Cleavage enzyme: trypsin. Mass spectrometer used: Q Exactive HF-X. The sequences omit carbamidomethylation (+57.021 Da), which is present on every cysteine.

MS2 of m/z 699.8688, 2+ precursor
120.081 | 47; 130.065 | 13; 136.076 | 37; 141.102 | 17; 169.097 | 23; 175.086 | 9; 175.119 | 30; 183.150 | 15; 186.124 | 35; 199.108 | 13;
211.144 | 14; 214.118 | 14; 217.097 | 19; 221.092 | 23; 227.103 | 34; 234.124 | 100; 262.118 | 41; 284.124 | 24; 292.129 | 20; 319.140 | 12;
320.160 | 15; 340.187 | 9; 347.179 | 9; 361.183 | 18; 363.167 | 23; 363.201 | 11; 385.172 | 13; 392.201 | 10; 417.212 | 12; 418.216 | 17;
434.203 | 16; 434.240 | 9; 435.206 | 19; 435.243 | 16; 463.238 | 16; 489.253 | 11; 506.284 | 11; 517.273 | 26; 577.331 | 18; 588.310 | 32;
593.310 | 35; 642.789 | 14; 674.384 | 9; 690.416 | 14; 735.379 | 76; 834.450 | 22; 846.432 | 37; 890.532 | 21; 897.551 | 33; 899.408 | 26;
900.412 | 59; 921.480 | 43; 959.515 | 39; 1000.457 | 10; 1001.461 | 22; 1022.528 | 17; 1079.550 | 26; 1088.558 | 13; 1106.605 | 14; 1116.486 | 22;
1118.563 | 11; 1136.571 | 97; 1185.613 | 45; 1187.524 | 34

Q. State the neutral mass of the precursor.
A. A neutral mass of 1397.723 Da follows from (m/z − 1.00728) × 2.

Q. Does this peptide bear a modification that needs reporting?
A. Nope.

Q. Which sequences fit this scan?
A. NVPEIGDELSVAR - very likely

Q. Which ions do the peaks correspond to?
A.
175.119,y1
186.124,a2
214.118,b2
593.310,y11²⁺
674.384,y6
846.432,y8
959.515,y9
1088.558,y10
1185.613,y11

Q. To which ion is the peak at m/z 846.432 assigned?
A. Ion y8 is the peak at m/z 846.432: the last 8 residues (GDELSVAR), charge 1+.

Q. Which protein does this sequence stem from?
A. Uncharacterized protein Rv1738 (Rv1738, P9WLS3, Mycobacterium tuberculosis), residues 53 to 65.